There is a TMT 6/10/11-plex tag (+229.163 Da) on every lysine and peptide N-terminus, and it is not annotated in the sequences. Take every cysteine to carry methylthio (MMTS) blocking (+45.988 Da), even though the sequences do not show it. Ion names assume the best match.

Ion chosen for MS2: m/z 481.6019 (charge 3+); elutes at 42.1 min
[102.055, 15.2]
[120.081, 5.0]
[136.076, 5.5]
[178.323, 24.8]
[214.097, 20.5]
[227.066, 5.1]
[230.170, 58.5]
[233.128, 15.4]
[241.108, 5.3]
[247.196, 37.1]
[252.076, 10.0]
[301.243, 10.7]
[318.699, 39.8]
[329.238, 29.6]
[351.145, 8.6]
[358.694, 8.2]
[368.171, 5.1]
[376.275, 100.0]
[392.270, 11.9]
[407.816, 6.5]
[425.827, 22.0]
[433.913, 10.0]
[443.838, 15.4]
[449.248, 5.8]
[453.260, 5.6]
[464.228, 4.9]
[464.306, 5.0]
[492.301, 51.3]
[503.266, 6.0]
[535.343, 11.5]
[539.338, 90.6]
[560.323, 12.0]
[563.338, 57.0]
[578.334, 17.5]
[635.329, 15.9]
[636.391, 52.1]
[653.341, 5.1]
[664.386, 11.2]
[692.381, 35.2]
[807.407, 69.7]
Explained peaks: 376.275 y1, 539.338 y2, 636.391 y3, 318.699 y3^2, 329.238 b1, 492.301 b2, 563.338 b3, 692.381 b4, 807.407 b5, 301.243 a1, 464.306 a2, 535.343 a3, 664.386 a4, 102.055 immonium E, 136.076 immonium Y, 230.170 whole tag
Best match: VYAEDPYK, probability 0.99
Modified residues: only the fixed ones; Intensity explained: 69%; Bonds covered: 7 of 7; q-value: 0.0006; Protein: Propionyl-CoA carboxylase alpha chain, mitochondrial (Pcca, Q91ZA3); Residues: 396-403; Measured neutral mass: 1441.784 Da; Residues whose order the peaks leave open: none

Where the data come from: Organism: Mus musculus. The sample: strain: C57BL/6J; material: quadriceps muscle; extract: TiO2 phosphopeptide enrichment (acetyl-lysine flow-through); sex: female; mixed groups: young, aged, aged + Corylin, pooled reference. Peptides were generated by digestion with trypsin. MS used: Orbitrap Fusion Lumos.